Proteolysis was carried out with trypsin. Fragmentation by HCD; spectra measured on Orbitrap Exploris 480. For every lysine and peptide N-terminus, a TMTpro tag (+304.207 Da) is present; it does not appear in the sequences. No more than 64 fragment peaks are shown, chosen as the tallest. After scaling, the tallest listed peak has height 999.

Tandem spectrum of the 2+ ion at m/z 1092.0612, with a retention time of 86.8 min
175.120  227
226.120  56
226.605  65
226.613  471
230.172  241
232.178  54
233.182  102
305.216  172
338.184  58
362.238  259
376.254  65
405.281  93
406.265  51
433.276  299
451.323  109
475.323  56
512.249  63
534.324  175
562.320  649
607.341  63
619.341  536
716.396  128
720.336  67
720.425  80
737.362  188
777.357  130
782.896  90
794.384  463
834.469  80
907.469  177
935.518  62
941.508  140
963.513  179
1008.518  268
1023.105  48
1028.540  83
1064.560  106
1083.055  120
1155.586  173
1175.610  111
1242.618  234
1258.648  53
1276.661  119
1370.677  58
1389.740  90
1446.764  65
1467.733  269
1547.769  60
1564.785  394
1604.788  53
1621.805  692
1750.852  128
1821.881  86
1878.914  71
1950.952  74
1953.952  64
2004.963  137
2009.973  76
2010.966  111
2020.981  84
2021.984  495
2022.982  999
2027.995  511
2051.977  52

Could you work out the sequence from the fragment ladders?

Precursor: m/z 1092.0612; charge: 2+; neutral mass: 2182.108 Da.

Reading the y ions from the C-terminus, with water plus a proton (19.018) as the start:
y1 175.120: +156.102 = R
y2 338.184: +163.064 = Y
y4 512.249: +174.065 = a gap that could be A + C, or S + S
y6 737.362: +225.113 = a gap that could be P + Q
y7 794.384: +57.022 = G
y8 907.469: +113.085 = L/I
y9 1008.518: +101.049 = T
y10 1155.586: +147.068 = F
y11 1242.618: +87.032 = S
y12 1370.677: +128.059 = Q
y13 1467.733: +97.056 = P
y14 1564.785: +97.052 = P
y15 1621.805: +57.020 = G
y16 1750.852: +129.047 = E
y17 1821.881: +71.029 = A
From the final y ion to the whole peptide (MH+): 361.23 = G with the terminal +304.21

From a start of one proton (1.007), the b ions read from the N-terminal end:
b1 362.238: +361.231 = G with the terminal +304.21
b2 433.276: +71.038 = A
b3 562.320: +129.044 = E
b4 619.341: +57.021 = G
b5 716.396: +97.055 = P
b7 941.508: +225.112 = a gap that could be P + Q
b8 1028.540: +87.032 = S
b9 1175.610: +147.070 = F
b10 1276.661: +101.051 = T
b11 1389.740: +113.079 = L/I
b12 1446.764: +57.024 = G

Reading, N- to C-terminus: GAEGPPQSFTLG[225.113 Da][174.065 Da]YR (unresolved stretches are given as masses). Read L as L or I.

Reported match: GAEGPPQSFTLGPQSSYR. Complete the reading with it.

The gap of 225.113 is PQ, calculated 225.111.
The gap of 174.065 is SS, calculated 174.064.
Its calculated mass is 2182.098 Da, and the precursor gives 2182.108.

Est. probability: 99%
Annotation: y(1) 175.120 | y(2) 338.184 | y(4) 512.249 | y(6) 737.362 | y(7) 794.384 | y(8) 907.469 | y(9) 1008.518 | y(10) 1155.586 | y(11) 1242.618 | y(12) 1370.677 | y(13) 1467.733 | y(14) 1564.785 | y(14)^2 782.896 | y(15) 1621.805 | y(16) 1750.852 | y(17) 1821.881 | b(1) 362.238 | b(2) 433.276 | b(3) 562.320 | b(4) 619.341 | b(5) 716.396 | b(7) 941.508 | b(8) 1028.540 | b(9) 1175.610 | b(10) 1276.661 | b(11) 1389.740 | b(12) 1446.764 | y(6)-NH3 720.336 | y(7)-NH3 777.357 | y(14)-NH3 1547.769 | y(15)-NH3 1604.788 | b(10)-H2O 1258.648 | a(2) 405.281 | a(3) 534.324 | p-H2O^2 1083.055 | int. PQ 226.120 | whole tag 305.216